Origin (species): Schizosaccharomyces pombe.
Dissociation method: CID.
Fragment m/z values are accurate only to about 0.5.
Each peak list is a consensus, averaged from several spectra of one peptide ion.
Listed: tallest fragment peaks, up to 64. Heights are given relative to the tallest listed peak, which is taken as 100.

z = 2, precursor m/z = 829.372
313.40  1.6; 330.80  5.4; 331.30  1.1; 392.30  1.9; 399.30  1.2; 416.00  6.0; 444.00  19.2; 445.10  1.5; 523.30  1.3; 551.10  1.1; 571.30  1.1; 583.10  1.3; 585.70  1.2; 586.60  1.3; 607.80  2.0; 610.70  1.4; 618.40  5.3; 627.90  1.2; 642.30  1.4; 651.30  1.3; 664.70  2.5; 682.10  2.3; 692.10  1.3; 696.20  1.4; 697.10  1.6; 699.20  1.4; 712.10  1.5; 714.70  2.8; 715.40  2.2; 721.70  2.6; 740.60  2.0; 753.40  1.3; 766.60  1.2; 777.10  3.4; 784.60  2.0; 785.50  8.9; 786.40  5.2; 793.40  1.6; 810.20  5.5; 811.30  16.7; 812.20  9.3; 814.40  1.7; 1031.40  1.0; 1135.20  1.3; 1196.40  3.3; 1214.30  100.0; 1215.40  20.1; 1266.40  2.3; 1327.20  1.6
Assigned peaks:
ion	m/z
y11	1214.30
y11 isotope	1215.40
b4	444.00
a4	416.00
b3	330.80
y11-H2O	1196.40
y13^2+	721.70
y12^2+	664.70
b11	1266.40
b7	715.40
y11^2+	607.80
b4 isotope	445.10
Possible peptides:
1. DTNIPSSEYQMGTSK: near certain, 99%
Mods: none | Molecular formula: C68H108N18O28S | Monoisotopic mass: 1656.7301 Da | Bonds covered: 5 of 14 | From protein: Myosin-1 (myo1, Q9Y7Z8)